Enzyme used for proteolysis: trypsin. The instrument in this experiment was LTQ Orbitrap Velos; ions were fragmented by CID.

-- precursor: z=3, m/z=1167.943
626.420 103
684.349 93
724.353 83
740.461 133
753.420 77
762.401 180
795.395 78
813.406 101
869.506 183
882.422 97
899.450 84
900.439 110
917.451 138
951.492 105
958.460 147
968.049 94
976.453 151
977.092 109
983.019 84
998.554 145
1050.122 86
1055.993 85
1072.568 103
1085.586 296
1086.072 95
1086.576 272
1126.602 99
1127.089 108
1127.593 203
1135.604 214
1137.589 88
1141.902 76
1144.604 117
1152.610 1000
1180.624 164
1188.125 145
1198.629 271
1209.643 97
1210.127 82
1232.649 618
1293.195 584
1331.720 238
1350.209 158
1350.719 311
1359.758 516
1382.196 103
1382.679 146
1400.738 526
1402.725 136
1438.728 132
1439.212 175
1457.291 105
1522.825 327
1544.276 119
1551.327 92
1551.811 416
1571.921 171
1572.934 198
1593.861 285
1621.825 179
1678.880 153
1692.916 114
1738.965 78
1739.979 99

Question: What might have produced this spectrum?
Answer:
1. IGTESTITNPLAPEIKGQ[+0.9840]VGYVFSEENPLGVIK 95%

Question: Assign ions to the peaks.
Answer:
626.42 → y6
684.35 → b7-H2O
740.46 → y7
869.51 → y8
899.45 → b9-H2O
900.44 → b9-NH3
917.45 → b9
983.02 → y18 2+
998.55 → y9
1085.59 → y10
1086.07 → b21 2+
1126.60 → b22-H2O 2+
1127.09 → b22-NH3 2+
1127.59 → b11
1135.60 → b22 2+
1152.61 → y21 2+
1180.62 → b12-H2O
1188.13 → y22 2+
1198.63 → b12
1232.65 → y11
1293.20 → y24 2+
1331.72 → y12
1350.21 → y25 2+
1350.72 → y25 2+ 13C
1400.74 → y26 2+
1438.73 → b27 2+
1457.29 → y27 2+
1551.33 → y29 2+
1551.81 → y14
1621.83 → b31 2+